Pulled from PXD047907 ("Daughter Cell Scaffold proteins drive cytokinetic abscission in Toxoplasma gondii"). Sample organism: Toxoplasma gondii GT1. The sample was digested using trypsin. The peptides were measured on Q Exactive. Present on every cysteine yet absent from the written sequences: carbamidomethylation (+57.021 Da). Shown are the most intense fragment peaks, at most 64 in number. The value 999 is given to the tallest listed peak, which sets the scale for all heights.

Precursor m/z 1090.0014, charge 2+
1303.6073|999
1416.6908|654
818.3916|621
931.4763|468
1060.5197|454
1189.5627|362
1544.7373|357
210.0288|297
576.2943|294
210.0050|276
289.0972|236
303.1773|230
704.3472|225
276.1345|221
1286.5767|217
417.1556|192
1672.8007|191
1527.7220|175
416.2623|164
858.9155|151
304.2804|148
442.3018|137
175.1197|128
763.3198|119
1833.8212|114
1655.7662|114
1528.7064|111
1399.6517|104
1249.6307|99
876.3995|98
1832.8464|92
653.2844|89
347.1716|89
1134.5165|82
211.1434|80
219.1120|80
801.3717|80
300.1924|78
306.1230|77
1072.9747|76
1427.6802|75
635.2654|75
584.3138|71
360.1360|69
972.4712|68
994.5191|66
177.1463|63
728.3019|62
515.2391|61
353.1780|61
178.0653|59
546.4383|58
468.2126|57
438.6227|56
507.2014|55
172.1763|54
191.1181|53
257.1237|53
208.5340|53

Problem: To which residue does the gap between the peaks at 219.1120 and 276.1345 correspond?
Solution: gap=57.0225; residue=glycine (G); residue mass=57.0215

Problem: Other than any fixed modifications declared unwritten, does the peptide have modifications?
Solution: No, none to report.

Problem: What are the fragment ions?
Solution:
175.1197,y1
191.1181,a2
219.1120,b2
257.1237,int. QQ
276.1345,b3
289.0972,int. CQ
303.1773,y2
347.1716,b4
360.1360,int. ACQ
416.2623,y3
417.1556,int. CQQ
507.2014,b5
576.2943,y4
635.2654,b6
704.3472,y5
763.3198,b7
801.3717,y6-NH3
818.3916,y6
876.3995,b8
931.4763,y7
1060.5197,y8
1189.5627,y9
1286.5767,y10-NH3
1303.6073,y10
1399.6517,y11-NH3
1416.6908,y11
1527.7220,y12-NH3
1544.7373,y12
1655.7662,y13-NH3
1672.8007,y13
1832.8464,y14

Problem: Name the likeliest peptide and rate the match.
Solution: AFGACQQLNEELNQCIQR
Estimated confidence: 0.99

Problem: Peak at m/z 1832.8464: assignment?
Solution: The peak at m/z 1832.8464 is assigned to y14, which represents the last 14 residues (CQQLNEELNQCIQR), charge 1+.

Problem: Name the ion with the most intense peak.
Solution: The m/z 1303.6073 peak is y10, meaning the last 10 residues (NEELNQCIQR), charge 1+.

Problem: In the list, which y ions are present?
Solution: y1, y2, y3, y4, y5, y6, y7, y8, y9, y10, y11, y12, y13 and y14.